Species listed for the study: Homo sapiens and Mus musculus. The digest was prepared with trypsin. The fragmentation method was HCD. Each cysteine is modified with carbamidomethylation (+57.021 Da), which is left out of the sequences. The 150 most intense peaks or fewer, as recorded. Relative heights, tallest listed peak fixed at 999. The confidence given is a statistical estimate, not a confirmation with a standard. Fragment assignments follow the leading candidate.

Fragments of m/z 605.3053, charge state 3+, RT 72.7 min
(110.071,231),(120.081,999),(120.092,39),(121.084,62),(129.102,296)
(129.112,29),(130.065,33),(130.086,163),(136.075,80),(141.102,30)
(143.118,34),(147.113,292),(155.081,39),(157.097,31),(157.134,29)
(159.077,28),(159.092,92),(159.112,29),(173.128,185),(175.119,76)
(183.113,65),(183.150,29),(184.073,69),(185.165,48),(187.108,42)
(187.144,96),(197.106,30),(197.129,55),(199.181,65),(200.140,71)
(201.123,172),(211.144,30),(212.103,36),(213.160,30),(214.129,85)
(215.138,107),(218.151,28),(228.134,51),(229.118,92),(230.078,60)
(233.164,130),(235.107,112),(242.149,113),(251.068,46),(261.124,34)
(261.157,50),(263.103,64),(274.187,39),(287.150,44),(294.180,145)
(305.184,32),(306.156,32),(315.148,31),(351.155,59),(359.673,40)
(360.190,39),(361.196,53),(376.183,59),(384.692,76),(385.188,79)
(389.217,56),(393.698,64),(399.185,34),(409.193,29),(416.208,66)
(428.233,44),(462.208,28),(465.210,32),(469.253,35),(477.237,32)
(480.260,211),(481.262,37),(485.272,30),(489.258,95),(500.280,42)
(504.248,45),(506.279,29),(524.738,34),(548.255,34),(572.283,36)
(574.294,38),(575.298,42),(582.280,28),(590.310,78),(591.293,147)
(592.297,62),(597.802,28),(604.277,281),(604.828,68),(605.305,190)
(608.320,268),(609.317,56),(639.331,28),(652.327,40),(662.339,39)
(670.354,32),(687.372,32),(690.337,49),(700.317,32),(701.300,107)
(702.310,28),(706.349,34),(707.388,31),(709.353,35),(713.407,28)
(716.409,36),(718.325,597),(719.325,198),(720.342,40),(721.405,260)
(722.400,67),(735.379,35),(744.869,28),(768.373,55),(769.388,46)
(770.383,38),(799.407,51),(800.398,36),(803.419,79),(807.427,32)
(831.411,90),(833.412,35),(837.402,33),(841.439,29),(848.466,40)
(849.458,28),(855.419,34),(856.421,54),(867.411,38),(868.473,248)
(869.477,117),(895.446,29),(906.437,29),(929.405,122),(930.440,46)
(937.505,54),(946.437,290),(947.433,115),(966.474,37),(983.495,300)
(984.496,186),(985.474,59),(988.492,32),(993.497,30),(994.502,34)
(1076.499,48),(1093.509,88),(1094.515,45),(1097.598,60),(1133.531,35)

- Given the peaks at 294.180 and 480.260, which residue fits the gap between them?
  Gap: 186.080 | Match: tryptophan (W) | Residue mass: 186.079

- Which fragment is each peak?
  [(147.11, "y1+ +K"), (294.18, "y2+ +F"), (480.26, "y3+ +W"), (608.32, "y4+ +Q"), (721.41, "y5+ +I"), (868.47, "y6+ +F"), (983.50, "y7+ +D"), (214.13, "b2+ +GR"), (361.20, "b3+ +F"), (489.26, "b4+ +Q"), (718.33, "b6+ +DN"), (359.67, "b6++"), (831.41, "b7+ +L"), (416.21, "b7++"), (946.44, "b8+ +D"), (1093.51, "b9+ +F"), (129.10, "y1-H2O+"), (130.09, "y1-NH3+"), (590.31, "y4-H2O+"), (591.29, "y4-NH3+"), (966.47, "y7-NH3+"), (197.11, "b2-NH3+"), (700.32, "b6-H2O+"), (701.30, "b6-NH3+"), (351.16, "b6-NH3++"), (929.41, "b8-NH3+"), (465.21, "b8-NH3++"), (803.42, "a7+"), (605.31, "parent+++"), (200.14, "internal NL-CO"), (201.12, "internal LD-CO"), (228.13, "internal NL"), (229.12, "internal LD"), (230.08, "internal DN"), (233.16, "internal FI-CO"), (235.11, "internal DF-CO"), (242.15, "internal IQ"), (261.16, "internal FI"), (263.10, "internal DF"), (376.18, "internal LDF"), (389.22, "internal FIQ"), (504.25, "internal DFIQ"), (575.30, "internal FIQW"), (120.08, "immonium F"), (129.11, "immonium R"), (159.09, "immonium W"), (121.08, "immonium F isotope"), (481.26, "y3+ isotope"), (592.30, "y4-NH3+ isotope"), (702.31, "b6-NH3+ isotope"), (719.33, "b6+ isotope"), (869.48, "y6+ isotope"), (947.43, "b8+ isotope"), (984.50, "y7+ isotope"), (1094.52, "b9+ isotope")]

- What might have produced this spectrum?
  GRFQDNLDFIQWFK (99%)